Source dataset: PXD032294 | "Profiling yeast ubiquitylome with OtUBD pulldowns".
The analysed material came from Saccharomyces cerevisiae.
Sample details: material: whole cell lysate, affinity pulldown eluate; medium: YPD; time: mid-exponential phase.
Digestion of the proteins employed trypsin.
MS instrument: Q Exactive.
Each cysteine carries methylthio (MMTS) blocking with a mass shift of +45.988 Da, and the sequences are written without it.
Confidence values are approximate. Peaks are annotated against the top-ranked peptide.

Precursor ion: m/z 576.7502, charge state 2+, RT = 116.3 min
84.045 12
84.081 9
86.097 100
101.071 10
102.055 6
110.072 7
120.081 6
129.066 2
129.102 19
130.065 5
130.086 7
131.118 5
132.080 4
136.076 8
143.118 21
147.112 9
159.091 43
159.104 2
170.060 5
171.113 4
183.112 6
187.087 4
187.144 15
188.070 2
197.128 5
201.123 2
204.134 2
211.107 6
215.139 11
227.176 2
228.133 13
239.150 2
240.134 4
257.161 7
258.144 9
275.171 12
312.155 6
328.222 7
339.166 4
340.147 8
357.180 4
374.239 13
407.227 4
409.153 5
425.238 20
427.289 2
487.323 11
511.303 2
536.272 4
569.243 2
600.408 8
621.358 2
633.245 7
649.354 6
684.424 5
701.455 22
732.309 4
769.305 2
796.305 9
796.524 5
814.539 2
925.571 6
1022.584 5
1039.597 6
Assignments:
ion	m/z
y3	409.153
y5	633.245
y6	796.305
b2	171.113
y1-H2O	187.087
y5-CH4SO	569.243
y6-CH4SO	732.309
a2	143.118
Imm-L/I	86.097
Imm-H	110.072
Imm-Y	136.076
Imm-W	159.091
Peptide: GLWYSHM(ox)GW
ID confidence: low
Could also be: none in contention